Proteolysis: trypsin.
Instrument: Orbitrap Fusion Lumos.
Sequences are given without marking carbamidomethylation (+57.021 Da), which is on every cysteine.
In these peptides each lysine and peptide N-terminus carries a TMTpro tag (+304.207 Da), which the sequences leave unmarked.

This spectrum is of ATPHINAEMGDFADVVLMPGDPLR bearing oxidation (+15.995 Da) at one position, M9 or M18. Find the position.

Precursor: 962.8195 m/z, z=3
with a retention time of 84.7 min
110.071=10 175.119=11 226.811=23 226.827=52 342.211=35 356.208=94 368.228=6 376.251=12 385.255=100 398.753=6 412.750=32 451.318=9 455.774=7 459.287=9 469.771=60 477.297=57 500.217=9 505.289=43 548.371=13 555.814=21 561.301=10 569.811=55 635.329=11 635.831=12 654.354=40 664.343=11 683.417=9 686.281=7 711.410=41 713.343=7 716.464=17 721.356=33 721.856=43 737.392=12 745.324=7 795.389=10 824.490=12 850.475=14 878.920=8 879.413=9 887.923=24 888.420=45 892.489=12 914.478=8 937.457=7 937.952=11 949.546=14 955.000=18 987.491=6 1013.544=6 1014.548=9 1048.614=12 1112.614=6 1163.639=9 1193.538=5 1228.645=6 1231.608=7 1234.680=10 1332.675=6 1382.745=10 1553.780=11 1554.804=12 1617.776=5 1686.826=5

b9++ at 635.329, b11++ at 721.356 and b14++ at 887.923: consistent with M18, not with M9. Position of the modification: M18. Written out: ATPHINAEMGDFADVVLM[+15.9949]PGDPLR.

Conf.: near certain, 99%
Ions assigned:
mz,ion
110.071,imm H
175.119,y1+
356.208,b4++
368.228,y3-NH3+
376.251,b1+
385.255,y3+
412.750,b5++
459.287,b2-H2O+
469.771,b6++
477.297,b2+
505.289,b7++
561.301,b8-NH3++
569.811,b8++
635.329,b9++
635.831,b9++ isotope
654.354,y6+
683.417,a4+
711.410,b4+
721.356,b11++
721.856,b11++ isotope
737.392,y7-CH4SO+
824.490,b5+
850.475,y8-CH4SO+
878.920,b14-H2O++
879.413,b14-NH3++
887.923,b14++
888.420,b14++ isotope
914.478,y8+
937.457,b15++
937.952,b15++ isotope
949.546,y9-CH4SO+
1013.544,y9+
1048.614,y10-CH4SO+
1112.614,y10+
1163.639,y11-CH4SO+
1234.680,y12-CH4SO+
1617.776,y15+